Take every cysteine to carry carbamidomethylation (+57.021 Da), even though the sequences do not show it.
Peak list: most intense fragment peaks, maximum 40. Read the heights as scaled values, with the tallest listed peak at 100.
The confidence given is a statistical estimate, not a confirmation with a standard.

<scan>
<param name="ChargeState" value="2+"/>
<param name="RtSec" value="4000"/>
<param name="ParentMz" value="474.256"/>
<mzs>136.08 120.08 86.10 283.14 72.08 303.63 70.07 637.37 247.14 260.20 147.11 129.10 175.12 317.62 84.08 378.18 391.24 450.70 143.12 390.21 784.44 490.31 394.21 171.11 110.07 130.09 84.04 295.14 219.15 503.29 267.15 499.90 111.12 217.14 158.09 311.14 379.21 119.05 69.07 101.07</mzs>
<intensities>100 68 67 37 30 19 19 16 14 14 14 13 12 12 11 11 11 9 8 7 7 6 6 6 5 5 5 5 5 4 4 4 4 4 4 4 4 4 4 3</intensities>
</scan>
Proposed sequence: YFFVMLK, 99%
Mods: none
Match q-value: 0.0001
Order not shown by the fragments: none
Peak assignments:
* 72.08 = imm(V)
* 84.08 = imm(K-NH3)
* 86.10 = imm(L/I)
* 120.08 = imm(F)
* 129.10 = y_1-H2O
* 130.09 = y_1-NH3
* 136.08 = imm(Y)
* 147.11 = y_1
* 219.15 = internal FV-CO
* 247.14 = internal FV
* 260.20 = y_2
* 267.15 = internal FF-CO
* 283.14 = a_2
* 295.14 = internal FF
* 311.14 = b_2
* 378.18 = internal FVM
* 391.24 = y_3
* 394.21 = internal FFV
* 490.31 = y_4
* 637.37 = y_5
* 784.44 = y_6

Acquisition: Organism(s): Moorella thermoacetica ATCC 39073. The sample: strain: ATCC 39073; material: spores; treatment: sporulation at 55 °C; medium: meat liver agar; extract: total spore protein extract. The digesting enzyme was trypsin. Acquisition details: instrument Exactive Plus, fragmentation HCD.